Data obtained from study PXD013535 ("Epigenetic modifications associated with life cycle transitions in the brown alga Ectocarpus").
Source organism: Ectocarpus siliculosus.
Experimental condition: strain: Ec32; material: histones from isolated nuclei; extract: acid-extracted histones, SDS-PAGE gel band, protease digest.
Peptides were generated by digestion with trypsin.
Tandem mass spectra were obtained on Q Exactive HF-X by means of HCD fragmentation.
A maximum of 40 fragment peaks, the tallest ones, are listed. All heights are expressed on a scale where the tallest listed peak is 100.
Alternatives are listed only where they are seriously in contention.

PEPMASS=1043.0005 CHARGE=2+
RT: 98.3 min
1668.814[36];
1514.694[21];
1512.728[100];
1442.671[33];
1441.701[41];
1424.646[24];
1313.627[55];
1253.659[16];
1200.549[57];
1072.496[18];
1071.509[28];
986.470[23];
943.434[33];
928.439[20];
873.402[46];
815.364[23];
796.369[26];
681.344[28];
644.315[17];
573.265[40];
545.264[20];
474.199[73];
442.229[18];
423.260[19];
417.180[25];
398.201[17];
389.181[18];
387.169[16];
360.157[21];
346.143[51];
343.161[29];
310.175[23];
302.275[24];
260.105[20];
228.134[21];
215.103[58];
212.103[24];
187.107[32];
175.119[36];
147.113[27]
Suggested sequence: DVMAGVAQLEQFDEELYK, firm, 99%
PTMs: none | Theoretical neutral mass: 2083.9772 Da | Mass error: +4.4 ppm | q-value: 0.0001 | Source protein: serine--tRNA ligase (Esi_0243_0011, D7FT02) | Protein positions: 203-220 | Species: Ectocarpus siliculosus | Observed mass: 2083.986 Da | Order not fixed by the main ion series: D1-V2
Fragment ions: 147.113 = y1, 310.175 = y2, 423.260 = y3, 681.344 = y5, 796.369 = y6, 943.434 = y7, 1071.509 = y8, 1200.549 = y9, 1313.627 = y10, 1441.701 = y11, 1512.728 = y12, 1668.814 = y14, 215.103 = b2, 346.143 = b3, 417.180 = b4, 474.199 = b5, 573.265 = b6, 644.315 = b7, 1424.646 = y11-NH3, 187.107 = a2, 228.134 = internal AGV, 260.105 = internal MAG, 442.229 = internal AQLE